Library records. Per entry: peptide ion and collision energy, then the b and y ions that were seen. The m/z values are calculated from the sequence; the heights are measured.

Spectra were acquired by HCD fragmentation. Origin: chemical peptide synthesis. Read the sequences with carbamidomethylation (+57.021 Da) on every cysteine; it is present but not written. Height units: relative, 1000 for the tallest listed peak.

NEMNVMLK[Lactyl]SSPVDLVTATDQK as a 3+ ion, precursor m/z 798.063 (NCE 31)
138.089 22 y2++
147.113 388 y1
244.093 434 b2
246.127 73 y4++
275.171 167 y2
375.133 103 b3
381.703 56 y7++
390.198 185 y3
489.176 216 b4
491.246 260 y4
562.283 311 y5
588.245 377 b5
593.819 74 y11++
637.335 31 y12++
652.305 90 b11++
663.331 1000 y6
719.285 195 b6
762.399 557 y7
815.894 19 b14++
832.369 194 b7
875.483 232 y8
990.510 316 y9
1032.485 43 b8
1075.048 44 y19++
1089.579 44 y10
1123.538 16 b20++
1186.631 281 y11
1273.663 176 y12
1360.695 158 y13

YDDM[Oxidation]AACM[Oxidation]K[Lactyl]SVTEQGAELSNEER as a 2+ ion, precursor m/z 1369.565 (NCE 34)
175.119 277 y1
304.162 182 y2
394.124 242 b3
433.204 90 y3
541.160 155 b4
547.247 168 y4
612.197 123 b5
634.279 658 y5
683.234 123 b6
747.363 478 y6
876.406 292 y7
947.443 109 y8
1004.464 688 y9
1132.523 423 y10
1261.566 417 y11
1362.613 1000 y12
1461.682 266 y13
1548.714 679 y14
1748.830 201 y15

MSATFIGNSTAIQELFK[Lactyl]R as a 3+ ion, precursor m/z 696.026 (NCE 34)
175.119 348 y1
219.080 111 b2
261.655 26 y3++
290.117 47 b3
375.235 240 y2
391.165 61 b4
522.303 577 y3
538.233 58 b5
589.332 208 y9++
635.388 567 y4
651.317 99 b6
708.339 52 b7
764.430 711 y5
822.381 40 b8
848.457 32 y14++
892.489 1000 y6
1005.573 431 y7
1076.610 281 y8
1177.658 91 y9
1264.690 69 y10
1435.754 62 y12

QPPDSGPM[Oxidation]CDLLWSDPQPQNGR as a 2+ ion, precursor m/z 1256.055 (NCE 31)
175.119 135 y1
226.119 124 b2
232.140 56 y2
323.171 8 b3
346.183 90 y3
438.198 47 b4
571.295 329 y5
649.318 8 y11++
796.406 1000 y7
911.433 86 y8
916.906 76 y15++
993.943 240 y17++
998.465 254 y9
1184.544 562 y10
1297.628 136 y11
1410.712 8 y12
1986.880 20 y17

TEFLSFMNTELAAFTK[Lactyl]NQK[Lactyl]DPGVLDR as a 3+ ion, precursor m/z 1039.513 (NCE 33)
175.119 163 y1
231.098 235 b2
280.164 4 y5++
290.146 66 y2
328.690 7 y6++
378.166 125 b3
386.203 15 y7++
403.230 168 y3
486.261 3 y8++
491.250 20 b4
502.298 22 y4
550.291 7 y9++
559.320 38 y5
578.282 12 b5
607.312 2 y10++
656.373 1000 y6
725.350 11 b6
771.400 105 y7
856.391 9 b7
970.434 10 b8
971.516 80 y8
1009.482 3 b17++
1071.482 9 b9
1099.574 46 y9
1196.594 22 y20++
1200.524 14 b10
1213.617 132 y10
1313.608 6 b11
1313.645 6 y22++
1413.733 50 y11
1514.781 44 y12
1661.849 24 y13
1732.886 20 y14
1803.924 12 y15

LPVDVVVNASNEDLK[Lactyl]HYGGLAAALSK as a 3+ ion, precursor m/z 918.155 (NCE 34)
147.113 386 y1
211.144 880 b2
234.145 862 y2
310.213 247 b3
347.229 566 y3
418.266 551 y4
425.239 1000 b4
489.303 330 y5
524.308 557 b5
544.298 155 y11++
560.340 254 y6
623.376 426 b6
644.356 112 y12++
700.898 86 y13++
722.445 100 b7
730.446 126 y8
758.412 55 y14++
787.467 722 y9
836.488 66 b8
879.955 125 y16++
907.525 70 b9
923.471 323 y17++
950.531 743 y10
958.989 283 y18++
1016.011 571 y19++
1040.521 89 b19++
1065.545 567 y20++
1087.589 882 y11
1115.079 468 y21++
1164.613 135 y22++
1222.127 98 y23++
1287.706 332 y12
1400.790 149 y13
1515.817 173 y14
1758.902 103 y16
1845.934 108 y17

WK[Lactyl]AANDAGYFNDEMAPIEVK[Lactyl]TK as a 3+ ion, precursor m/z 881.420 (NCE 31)
147.113 99 y1
248.160 110 y2
265.142 5 b4++
274.176 16 y4++
379.677 9 b6++
387.203 180 b2
415.196 64 b7++
443.706 37 b8++
443.766 349 y7++
448.277 353 y3
458.240 154 b3
479.284 62 y8++
525.238 55 b9++
529.277 31 b4
547.345 176 y4
598.772 39 b10++
609.326 5 y10++
643.320 33 b5
655.794 4 b11++
676.388 244 y5
713.307 48 b12++
758.347 110 b6
789.472 123 y6
829.384 92 b7
843.349 13 b14++
886.405 151 b8
886.524 1000 y7
907.438 1 y15++
957.562 369 y8
1000.469 2 y17++
1049.469 194 b9
1057.491 1 y18++
1088.602 218 y9
1093.010 2 y19++
1196.537 29 b10
1217.645 60 y10
1228.586 3 y21++
1310.580 14 b11
1332.672 53 y11
1446.714 50 y12
1554.650 21 b13
1593.783 9 y13
1685.690 2 b14